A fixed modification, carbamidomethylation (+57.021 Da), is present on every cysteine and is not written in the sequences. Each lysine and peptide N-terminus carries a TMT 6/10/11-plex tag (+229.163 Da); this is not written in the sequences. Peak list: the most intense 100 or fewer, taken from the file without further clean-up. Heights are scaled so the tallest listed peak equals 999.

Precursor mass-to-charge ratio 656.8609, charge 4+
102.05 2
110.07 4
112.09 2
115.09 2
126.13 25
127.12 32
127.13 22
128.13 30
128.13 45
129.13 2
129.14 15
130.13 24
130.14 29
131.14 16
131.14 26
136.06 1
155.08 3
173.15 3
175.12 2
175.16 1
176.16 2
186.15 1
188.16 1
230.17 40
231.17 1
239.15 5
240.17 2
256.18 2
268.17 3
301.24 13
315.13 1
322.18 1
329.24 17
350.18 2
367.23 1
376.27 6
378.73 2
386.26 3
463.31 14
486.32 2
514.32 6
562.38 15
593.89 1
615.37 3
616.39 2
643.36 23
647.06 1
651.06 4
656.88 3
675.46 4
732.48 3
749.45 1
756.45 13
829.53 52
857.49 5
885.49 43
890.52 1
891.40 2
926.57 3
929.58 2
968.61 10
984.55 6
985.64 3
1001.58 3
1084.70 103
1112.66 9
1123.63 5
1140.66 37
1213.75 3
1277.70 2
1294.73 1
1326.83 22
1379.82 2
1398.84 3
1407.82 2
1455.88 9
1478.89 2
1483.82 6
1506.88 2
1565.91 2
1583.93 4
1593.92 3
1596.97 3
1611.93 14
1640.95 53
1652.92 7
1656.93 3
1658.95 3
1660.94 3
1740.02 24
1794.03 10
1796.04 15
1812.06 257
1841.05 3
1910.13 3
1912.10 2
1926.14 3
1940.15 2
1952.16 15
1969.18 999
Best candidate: SVLSVPNKDVVHMQNDVER [60%] / something unlisted [40%]
Annotated peaks: y1 at 175.12 | y7 at 891.40 | b4 at 616.39 | b9 at 1398.84 | b10^2+ at 749.45 | b11 at 1596.97 | immonium E at 102.05 | immonium H at 110.07 | immonium R-17 at 112.09 | cleaved tag at 230.17 | reporter at 126.13 | reporter at 127.12 | reporter at 127.13 | reporter at 128.13 | reporter at 128.13 | reporter at 129.13 | reporter at 129.14 | reporter at 130.13 | reporter at 130.14 | reporter at 131.14 | reporter at 131.14 | cleaved tag iso1 at 231.17

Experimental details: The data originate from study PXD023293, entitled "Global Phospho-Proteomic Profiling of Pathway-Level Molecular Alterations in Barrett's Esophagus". In terms of species, the sample is from Homo sapiens. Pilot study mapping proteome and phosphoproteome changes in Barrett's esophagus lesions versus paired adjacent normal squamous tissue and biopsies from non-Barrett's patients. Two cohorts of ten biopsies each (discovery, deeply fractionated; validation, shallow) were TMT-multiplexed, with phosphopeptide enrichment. Conditions of this sample: material: esophageal biopsy; multiplexed: Barrett's esophagus, paired adjacent normal and non-Barrett's control biopsies. Proteolysis was carried out with trypsin. The mass spectrometer used for acquisition was Q Exactive HF-X. Fragment peaks have been charge-reduced to 1+ wherever their charge could be determined.